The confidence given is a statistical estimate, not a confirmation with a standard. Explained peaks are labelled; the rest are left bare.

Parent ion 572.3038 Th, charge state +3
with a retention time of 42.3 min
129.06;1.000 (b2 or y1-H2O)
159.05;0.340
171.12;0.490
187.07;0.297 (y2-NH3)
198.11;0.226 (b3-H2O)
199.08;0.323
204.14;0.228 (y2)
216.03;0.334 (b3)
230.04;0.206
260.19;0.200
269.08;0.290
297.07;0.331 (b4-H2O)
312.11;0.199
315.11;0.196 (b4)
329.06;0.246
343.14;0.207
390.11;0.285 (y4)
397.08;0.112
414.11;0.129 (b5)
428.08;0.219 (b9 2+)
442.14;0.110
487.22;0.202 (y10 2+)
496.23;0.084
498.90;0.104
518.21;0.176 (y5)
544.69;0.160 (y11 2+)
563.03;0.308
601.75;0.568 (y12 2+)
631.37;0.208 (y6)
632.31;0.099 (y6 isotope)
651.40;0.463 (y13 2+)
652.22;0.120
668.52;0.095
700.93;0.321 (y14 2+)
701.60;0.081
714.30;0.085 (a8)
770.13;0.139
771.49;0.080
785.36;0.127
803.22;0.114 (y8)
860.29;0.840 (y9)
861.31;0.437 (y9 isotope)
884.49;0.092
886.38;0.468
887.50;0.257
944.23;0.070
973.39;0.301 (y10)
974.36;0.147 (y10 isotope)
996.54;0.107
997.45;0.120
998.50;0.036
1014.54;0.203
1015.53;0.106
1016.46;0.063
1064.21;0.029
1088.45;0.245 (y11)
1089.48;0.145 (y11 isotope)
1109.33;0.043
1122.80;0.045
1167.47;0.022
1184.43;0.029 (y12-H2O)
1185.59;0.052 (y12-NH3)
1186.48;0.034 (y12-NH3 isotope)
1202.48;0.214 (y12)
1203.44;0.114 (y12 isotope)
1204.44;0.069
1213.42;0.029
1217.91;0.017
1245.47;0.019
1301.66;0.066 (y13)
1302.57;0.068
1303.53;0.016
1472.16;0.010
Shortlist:
  GASVVVNDLGGDIKGEGK | 0.99
Elemental formula: C72H123N21O27; Calculated mass: 1713.8897 Da; Mass error: -0.1 ppm; Bonds covered: 12 of 17; Precursor neutral mass: 1713.890 Da; Residues whose order the peaks leave open: G1-S3, G11-D12, G15-E16, G17-K18

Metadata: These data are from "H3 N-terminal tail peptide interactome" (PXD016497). Sample origin: Xenopus laevis. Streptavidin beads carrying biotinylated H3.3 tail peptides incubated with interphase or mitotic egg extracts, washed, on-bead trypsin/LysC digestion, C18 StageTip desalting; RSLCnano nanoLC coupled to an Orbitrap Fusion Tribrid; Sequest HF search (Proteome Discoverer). Sample conditions: material: egg extract; extract: biotinylated H3.3 N-terminal tail peptide pull-down, streptavidin beads. Enzyme used for proteolysis: trypsin. These are HCD spectra. The fragment scans are low resolution (about ±0.5 m/z).